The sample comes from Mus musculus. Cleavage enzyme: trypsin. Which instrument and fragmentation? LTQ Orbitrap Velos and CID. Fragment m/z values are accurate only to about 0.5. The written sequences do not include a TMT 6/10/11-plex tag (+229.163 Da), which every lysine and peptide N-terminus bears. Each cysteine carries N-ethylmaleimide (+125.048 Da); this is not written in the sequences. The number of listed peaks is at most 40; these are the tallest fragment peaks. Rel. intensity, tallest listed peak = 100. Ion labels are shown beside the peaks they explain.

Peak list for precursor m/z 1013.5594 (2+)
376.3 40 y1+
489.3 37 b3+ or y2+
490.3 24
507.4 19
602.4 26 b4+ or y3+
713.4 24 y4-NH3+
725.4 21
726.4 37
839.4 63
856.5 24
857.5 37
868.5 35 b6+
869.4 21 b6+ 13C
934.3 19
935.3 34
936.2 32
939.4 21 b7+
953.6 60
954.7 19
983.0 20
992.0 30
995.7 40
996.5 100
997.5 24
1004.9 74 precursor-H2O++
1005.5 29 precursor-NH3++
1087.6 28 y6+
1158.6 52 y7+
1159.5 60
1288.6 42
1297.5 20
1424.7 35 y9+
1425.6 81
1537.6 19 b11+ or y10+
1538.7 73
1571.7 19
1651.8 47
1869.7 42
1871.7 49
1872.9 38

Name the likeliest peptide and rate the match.
* TGTLHEACEQLLK: confident

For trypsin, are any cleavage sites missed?
No missed sites.

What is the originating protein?
Conserved oligomeric Golgi complex subunit 3 (Cog3, Q8CI04), residues 161 to 173.